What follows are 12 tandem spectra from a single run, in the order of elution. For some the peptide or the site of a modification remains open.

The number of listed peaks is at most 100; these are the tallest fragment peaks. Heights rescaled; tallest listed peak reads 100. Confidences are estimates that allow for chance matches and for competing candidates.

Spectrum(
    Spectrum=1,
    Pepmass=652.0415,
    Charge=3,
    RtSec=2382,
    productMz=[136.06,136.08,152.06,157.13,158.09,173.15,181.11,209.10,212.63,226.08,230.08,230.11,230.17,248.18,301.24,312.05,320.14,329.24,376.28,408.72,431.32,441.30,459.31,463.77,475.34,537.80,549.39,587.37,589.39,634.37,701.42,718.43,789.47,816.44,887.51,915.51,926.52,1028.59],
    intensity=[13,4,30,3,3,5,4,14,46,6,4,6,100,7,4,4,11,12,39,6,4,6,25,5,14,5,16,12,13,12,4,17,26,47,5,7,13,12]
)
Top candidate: K[+229.1629]TQNDVLHAENVK[+229.1629]
Confidence in the match: fairly confident, 95%
Not ruled out: [+229.1629]-KTQNDVLHAENVK[+229.1629] (doubtful, 5%)
Localization is not certain.
Mods: a TMT 6/10/11-plex tag on K1 and a TMT 6/10/11-plex tag on K13 | Precursor mass error: -1.1 ppm
Peak annotations (top candidate): y1+ (376.28), y2+ (475.34), y3+ (589.39), y4+ (718.43), y5+ (789.47), y6+ (926.52), y6++ (463.77), b2+ (459.31), b3+ (587.37), b4+ (701.42), b5+ (816.44), b5++ (408.72), b6+ (915.51), b7+ (1028.59), b2-H2O+ (441.30), a2+ (431.32), a6+ (887.51), internal HA-CO (181.11), internal HA (209.10), internal ND (230.08), internal TQ (230.11), cleaved tag (230.17)

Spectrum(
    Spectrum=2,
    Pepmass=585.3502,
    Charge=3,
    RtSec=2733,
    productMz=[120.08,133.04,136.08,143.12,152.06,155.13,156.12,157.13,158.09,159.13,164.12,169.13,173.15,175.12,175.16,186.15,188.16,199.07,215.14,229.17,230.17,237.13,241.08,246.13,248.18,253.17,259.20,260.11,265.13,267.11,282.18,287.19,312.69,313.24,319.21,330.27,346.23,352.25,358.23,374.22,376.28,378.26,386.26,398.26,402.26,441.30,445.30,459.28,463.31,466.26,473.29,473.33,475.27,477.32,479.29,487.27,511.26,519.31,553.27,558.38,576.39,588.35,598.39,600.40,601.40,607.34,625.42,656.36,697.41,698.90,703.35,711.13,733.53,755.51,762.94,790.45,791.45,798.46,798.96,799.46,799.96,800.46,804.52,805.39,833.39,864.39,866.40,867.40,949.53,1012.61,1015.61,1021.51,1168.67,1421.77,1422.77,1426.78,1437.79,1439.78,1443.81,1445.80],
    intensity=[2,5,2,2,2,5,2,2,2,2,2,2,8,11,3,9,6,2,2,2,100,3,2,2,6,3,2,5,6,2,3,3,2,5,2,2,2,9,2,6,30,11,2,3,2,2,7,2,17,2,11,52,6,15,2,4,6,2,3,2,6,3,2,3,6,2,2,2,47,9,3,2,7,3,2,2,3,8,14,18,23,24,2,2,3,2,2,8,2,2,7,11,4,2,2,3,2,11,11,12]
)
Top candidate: [+229.1629]-GSVLPNSDK[+229.1629]K[+229.1629] plus a sodium ion in place of a proton (+21.982 Da), site not determined
Confidence in the match: tentative, 40%
Not ruled out: none in contention
Peak annotations: y1+ (376.28), y2+ (733.53), y4++ (479.29), y6+ (1168.67), b1+ (287.19), b2+ (374.22), b3+ (473.29), b8+ (1021.51), a1+ (259.20), a2+ (346.23), a3+ (445.30), cleaved tag (230.17)

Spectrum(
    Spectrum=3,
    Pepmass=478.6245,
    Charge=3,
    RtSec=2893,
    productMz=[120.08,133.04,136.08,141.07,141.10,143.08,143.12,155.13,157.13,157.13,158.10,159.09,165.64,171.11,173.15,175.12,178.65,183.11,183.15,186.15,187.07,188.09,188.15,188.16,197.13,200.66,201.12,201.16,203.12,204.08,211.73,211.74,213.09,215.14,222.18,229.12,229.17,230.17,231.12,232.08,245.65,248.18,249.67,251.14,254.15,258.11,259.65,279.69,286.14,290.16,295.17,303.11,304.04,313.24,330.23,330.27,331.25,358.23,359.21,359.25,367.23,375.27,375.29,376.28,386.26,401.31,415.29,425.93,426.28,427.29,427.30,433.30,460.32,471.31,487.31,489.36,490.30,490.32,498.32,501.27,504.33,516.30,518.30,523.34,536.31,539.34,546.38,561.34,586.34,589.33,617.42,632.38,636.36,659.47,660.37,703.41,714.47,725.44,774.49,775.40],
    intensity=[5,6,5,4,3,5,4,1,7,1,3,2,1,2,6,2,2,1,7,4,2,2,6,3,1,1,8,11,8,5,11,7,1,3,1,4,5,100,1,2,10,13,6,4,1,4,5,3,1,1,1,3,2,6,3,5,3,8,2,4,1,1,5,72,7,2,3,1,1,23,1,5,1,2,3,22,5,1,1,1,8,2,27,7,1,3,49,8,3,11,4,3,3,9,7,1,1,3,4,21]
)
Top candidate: K[+229.1629]C[+57.0215]AADLGLK[+229.1629]
Confidence in the match: fairly confident, 85%
Not ruled out: [+229.1629]-KC[+57.0215]AADLGLK[+229.1629] (doubtful, 5%)
Localization is not certain.
Mods: a TMT 6/10/11-plex tag on K1, carbamidomethylation on C2 and a TMT 6/10/11-plex tag on K9 | Precursor mass error: +2.7 ppm
Peak annotations (top candidate): y1+ (376.28), y2+ (489.36), y3+ (546.38), y4+ (659.47), y4++ (330.23), y5+ (774.49), b2+ (518.30), b2++ (259.65), b3+ (589.33), b3++ (295.17), b4+ (660.37), b5+ (775.40), y1-NH3+ (359.25), b2-NH3+ (501.27), b2-NH3++ (251.14), a1+ (330.27), a2+ (490.30), a3+ (561.34), a4+ (632.38), internal AAD (258.11), internal DLG (286.14), internal C[+57.0215]AA (303.11), immonium C(cam) (133.04), cleaved tag (230.17)

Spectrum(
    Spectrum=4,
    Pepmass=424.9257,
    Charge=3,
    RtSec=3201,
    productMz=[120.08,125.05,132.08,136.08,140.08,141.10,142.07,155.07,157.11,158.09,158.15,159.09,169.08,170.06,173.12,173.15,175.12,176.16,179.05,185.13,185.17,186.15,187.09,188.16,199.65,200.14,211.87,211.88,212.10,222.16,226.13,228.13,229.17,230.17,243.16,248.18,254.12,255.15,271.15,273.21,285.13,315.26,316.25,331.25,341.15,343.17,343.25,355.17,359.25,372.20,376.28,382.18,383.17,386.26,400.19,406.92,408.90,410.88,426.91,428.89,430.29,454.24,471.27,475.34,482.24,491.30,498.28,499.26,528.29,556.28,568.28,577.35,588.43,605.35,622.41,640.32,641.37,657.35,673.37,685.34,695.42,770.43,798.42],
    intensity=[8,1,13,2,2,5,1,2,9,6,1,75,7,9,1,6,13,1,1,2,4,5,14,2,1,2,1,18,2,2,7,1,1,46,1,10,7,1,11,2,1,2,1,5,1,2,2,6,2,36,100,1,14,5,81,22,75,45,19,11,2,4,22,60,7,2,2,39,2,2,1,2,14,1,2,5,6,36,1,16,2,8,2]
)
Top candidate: RNEVWLVK[+229.1629]
Confidence in the match: confident, 99%
Not ruled out: none in contention
Mods: a TMT 6/10/11-plex tag on K8 | Precursor mass error: -0.0 ppm
Peak annotations: y1+ (376.28), y2+ (475.34), y3+ (588.43), b2+ (271.15), b3+ (400.19), b4+ (499.26), b5+ (685.34), b5++ (343.17), b6+ (798.42), y1-NH3+ (359.25), b2-NH3+ (254.12), b3-H2O+ (382.18), b3-NH3+ (383.17), b4-NH3+ (482.24), a2+ (243.16), a3+ (372.20), a4+ (471.27), a5+ (657.35), a6+ (770.43), immonium W (159.09), cleaved tag (230.17)

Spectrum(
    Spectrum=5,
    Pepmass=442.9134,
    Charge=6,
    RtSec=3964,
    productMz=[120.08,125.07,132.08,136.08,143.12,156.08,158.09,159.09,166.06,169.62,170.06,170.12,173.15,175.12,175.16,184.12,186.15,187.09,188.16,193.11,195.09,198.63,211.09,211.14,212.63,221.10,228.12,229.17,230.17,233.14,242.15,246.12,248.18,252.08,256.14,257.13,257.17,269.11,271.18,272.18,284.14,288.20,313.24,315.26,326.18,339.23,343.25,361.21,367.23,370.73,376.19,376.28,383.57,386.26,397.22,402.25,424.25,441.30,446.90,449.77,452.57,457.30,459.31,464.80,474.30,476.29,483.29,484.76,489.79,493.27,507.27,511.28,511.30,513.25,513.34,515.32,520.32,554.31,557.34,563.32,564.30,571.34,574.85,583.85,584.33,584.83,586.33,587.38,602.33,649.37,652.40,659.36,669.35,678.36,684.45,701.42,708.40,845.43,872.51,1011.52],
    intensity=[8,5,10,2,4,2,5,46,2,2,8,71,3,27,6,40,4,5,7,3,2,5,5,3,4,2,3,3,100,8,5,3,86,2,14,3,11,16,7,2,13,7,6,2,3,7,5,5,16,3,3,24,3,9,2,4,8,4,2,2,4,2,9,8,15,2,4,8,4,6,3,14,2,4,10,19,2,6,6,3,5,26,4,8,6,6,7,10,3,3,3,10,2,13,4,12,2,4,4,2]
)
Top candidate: [+229.1629]-HGSWGSGLNMHTK[+229.1629]PWIRAR isolated at M+3
Confidence in the match: tentative, 50%
Not ruled out: none in contention
Peak annotations: y1+ (175.12), y3+ (402.25), y5+ (701.42), b1+ (367.23), b1++ (184.12), b2+ (424.25), b2++ (212.63), b3+ (511.28), b3++ (256.14), b8+ (1011.52), y1-NH3+ (158.09), b3-H2O+ (493.27), a1+ (339.23), a3+ (483.29), internal PWI (397.22), immonium W (159.09), cleaved tag (230.17)

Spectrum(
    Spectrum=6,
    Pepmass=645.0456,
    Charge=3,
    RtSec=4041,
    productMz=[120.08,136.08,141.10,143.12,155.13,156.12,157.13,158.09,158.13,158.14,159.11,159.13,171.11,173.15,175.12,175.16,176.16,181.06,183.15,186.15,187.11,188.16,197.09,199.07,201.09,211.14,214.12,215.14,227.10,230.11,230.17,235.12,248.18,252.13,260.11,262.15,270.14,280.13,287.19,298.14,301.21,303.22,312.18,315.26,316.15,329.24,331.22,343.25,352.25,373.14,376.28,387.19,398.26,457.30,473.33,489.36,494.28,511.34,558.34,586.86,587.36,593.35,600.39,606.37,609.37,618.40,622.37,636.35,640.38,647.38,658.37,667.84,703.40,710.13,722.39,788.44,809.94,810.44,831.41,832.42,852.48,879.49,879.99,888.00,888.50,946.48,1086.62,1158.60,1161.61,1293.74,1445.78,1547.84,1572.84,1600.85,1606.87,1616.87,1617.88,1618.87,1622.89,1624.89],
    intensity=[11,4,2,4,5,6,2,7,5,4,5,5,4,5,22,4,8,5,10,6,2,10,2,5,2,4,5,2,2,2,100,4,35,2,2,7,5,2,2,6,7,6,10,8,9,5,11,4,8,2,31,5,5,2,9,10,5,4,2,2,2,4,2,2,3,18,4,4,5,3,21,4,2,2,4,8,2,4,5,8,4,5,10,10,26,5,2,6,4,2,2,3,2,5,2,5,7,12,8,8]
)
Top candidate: [+229.1629]-TYVEK[+229.1629]VDELK[+229.1629] with a sodium ion in place of a proton (+21.982 Da) (unlocalised)
Confidence in the match: tentative, 40%
Not ruled out: none in contention
Peak annotations: y1+ (376.28), y2+ (489.36), y3+ (640.38), y6++ (606.37), b1+ (331.22), b2+ (494.28), b3+ (593.35), b4+ (722.39), b7+ (1293.74), b7++ (647.38), y3-H2O+ (622.37), a1+ (303.22), immonium Y (136.08), cleaved tag (230.17)

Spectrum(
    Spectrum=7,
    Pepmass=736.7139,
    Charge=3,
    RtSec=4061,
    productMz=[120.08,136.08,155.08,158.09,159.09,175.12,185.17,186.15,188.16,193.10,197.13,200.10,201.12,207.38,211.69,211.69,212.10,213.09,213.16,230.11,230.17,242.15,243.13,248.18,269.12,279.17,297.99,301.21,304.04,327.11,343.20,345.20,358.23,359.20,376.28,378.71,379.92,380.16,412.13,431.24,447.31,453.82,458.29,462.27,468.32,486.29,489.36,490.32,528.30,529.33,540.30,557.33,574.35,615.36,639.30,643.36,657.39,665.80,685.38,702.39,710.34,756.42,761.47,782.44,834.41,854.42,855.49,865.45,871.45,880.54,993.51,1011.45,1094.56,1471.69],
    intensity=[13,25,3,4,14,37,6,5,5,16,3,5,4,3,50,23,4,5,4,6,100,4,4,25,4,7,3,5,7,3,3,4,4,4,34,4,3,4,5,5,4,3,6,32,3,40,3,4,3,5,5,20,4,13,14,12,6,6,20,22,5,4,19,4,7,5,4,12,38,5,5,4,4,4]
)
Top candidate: [+229.1629]-AGQAQADLETQYSALQQR isolated at M+1
Confidence in the match: confident, 99%
Not ruled out: none in contention
Mods: a TMT 6/10/11-plex tag on the N-terminus
Peak annotations: y1+ (175.12), y3+ (431.24), y5+ (615.36), y6+ (702.39), y7+ (865.45), y8+ (993.51), y9+ (1094.56), b1+ (301.21), b2+ (358.23), b3+ (486.29), b4+ (557.33), b5+ (685.38), b6+ (756.42), b7+ (871.45), y1-NH3+ (158.09), b4-NH3+ (540.30), b7-NH3+ (854.42), a3+ (458.29), a4+ (529.33), a5+ (657.39), immonium Y (136.08), cleaved tag (230.17)

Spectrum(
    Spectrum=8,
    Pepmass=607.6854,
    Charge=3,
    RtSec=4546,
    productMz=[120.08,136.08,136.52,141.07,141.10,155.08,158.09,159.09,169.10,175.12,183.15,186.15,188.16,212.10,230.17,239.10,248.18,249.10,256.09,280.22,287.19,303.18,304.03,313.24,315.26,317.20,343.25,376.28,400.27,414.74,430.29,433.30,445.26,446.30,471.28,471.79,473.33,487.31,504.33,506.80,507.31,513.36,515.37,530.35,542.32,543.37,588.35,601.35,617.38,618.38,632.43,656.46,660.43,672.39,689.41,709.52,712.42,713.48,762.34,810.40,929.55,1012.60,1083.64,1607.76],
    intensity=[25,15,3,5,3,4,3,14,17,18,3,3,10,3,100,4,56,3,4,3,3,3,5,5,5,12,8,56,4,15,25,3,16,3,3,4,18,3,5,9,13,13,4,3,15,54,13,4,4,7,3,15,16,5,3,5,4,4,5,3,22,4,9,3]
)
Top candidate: [+229.1629]-SLLLGTDMAANQK[+229.1629] isolated at M+1
Confidence in the match: confident, 99%
Not ruled out: none in contention
Mods: a TMT 6/10/11-plex tag on the N-terminus and a TMT 6/10/11-plex tag on K13
Peak annotations: y1+ (376.28), y2+ (504.33), y3+ (618.38), y4+ (689.41), b1+ (317.20), b2+ (430.29), b3+ (543.37), b4+ (656.46), b5+ (713.48), b7+ (929.55), y2-NH3+ (487.31), y4-NH3+ (672.39), a3+ (515.37), precursor-H2O+++ (601.35), cleaved tag (230.17)

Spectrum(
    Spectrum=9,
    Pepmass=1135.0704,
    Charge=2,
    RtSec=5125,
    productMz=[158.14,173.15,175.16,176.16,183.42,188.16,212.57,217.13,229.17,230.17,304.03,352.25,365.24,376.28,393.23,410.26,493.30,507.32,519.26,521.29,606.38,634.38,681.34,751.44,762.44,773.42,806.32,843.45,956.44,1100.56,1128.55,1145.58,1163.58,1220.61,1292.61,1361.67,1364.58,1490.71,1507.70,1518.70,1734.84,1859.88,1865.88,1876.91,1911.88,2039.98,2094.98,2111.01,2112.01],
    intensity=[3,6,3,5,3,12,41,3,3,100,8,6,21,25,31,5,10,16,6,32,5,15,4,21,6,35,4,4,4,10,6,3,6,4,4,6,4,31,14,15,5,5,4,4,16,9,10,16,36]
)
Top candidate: [+229.1629]-YQLQSQENFEPFMK[+229.1629], carrying a sodium ion in place of a proton (+21.982 Da) at an undetermined site
Confidence in the match: fairly confident, 90%
Not ruled out: none in contention
Peak annotations: y1+ (376.28), y2+ (507.32), y4+ (751.44), y7+ (1163.58), y8+ (1292.61), y10+ (1507.70), y13+ (1876.91), b1+ (393.23), b2+ (521.29), b3+ (634.38), b4+ (762.44), b8+ (1220.61), b10+ (1518.70), y13-NH3+ (1859.88), a1+ (365.24), a2+ (493.30), a3+ (606.38), a10+ (1490.71), cleaved tag (230.17)

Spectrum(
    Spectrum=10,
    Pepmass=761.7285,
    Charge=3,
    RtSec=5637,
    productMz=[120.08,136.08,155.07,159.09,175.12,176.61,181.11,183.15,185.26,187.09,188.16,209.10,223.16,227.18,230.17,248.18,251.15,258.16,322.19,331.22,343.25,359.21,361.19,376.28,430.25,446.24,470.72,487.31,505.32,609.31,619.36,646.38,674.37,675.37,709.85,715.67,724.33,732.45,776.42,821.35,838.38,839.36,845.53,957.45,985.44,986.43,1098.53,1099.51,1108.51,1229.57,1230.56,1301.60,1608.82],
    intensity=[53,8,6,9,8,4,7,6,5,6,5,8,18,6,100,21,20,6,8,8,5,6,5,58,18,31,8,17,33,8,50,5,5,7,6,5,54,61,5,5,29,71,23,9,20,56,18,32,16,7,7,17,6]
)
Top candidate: [+229.1629]-TDYDN[+0.9840]FLMAHLINEK[+229.1629]
Confidence in the match: fairly confident, 95%
Not ruled out: none in contention
Mods: a TMT 6/10/11-plex tag on the N-terminus, deamidation on N5 and a TMT 6/10/11-plex tag on K15 | Precursor mass error: -1.0 ppm
Peak annotations: y1+ (376.28), y2+ (505.32), y3+ (619.36), y4+ (732.45), y5+ (845.53), b1+ (331.22), b2+ (446.24), b3+ (609.31), b4+ (724.33), b5+ (839.36), b6+ (986.43), b7+ (1099.51), b8+ (1230.56), b9+ (1301.60), y2-H2O+ (487.31), b5-H2O+ (821.35), internal AH-CO (181.11), internal AH (209.10), internal HL-CO (223.16), internal LI (227.18), internal HL (251.15), internal AHL (322.19), immonium F (120.08), immonium Y (136.08), cleaved tag (230.17)

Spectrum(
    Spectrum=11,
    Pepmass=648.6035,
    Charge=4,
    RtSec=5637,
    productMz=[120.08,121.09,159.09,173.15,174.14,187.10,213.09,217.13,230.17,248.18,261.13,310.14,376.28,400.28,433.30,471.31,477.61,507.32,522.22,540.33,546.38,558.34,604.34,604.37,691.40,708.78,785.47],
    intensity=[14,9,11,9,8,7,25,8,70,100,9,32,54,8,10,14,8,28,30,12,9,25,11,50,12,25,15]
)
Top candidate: [+229.1629]-AVASLNTPFM[+15.9949]PPDPDVSPMK[+229.1629] isolated at M+3
Confidence in the match: tentative, 45%
Not ruled out: [+229.1629]-AVASLNTPFMPP[+15.9949]DPDVSPMK[+229.1629] isolated at M+3 (doubtful, 10%); [+229.1629]-AVASLNTPFMPPDP[+15.9949]DVSPMK[+229.1629] isolated at M+3 (doubtful, 10%); [+229.1629]-AVASLNTP[+15.9949]FMPPDPDVSPMK[+229.1629] isolated at M+3 (doubtful, 10%)
Localization is not certain.
Peak annotations (top candidate): y1+ (376.28), y2+ (507.32), y3+ (604.37), y4+ (691.40), b2+ (400.28), b3+ (471.31), b4+ (558.34), b6+ (785.47), b4-H2O+ (540.33), internal PPD (310.14), internal PPDPD (522.22), immonium F (120.08), cleaved tag (230.17)

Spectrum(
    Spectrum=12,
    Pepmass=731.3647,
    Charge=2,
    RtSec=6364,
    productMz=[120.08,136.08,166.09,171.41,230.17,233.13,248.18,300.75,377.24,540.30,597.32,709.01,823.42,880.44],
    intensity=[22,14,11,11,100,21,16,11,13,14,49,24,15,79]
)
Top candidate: [+229.1629]-FYGPEGPYGVF
Confidence in the match: confident, 99%
Not ruled out: none in contention
Mods: a TMT 6/10/11-plex tag on the N-terminus | Precursor mass error: -2.1 ppm
Peak annotations: y1+ (166.09), b1+ (377.24), b2+ (540.30), b3+ (597.32), b5+ (823.42), b6+ (880.44), immonium F (120.08), immonium Y (136.08), cleaved tag (230.17)

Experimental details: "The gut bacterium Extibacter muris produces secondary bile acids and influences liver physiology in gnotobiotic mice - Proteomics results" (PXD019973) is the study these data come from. Material from Mus musculus was analysed. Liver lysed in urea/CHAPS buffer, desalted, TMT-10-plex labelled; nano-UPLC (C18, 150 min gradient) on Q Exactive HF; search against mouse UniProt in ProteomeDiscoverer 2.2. enzyme=trypsin. The data come from Q Exactive HF.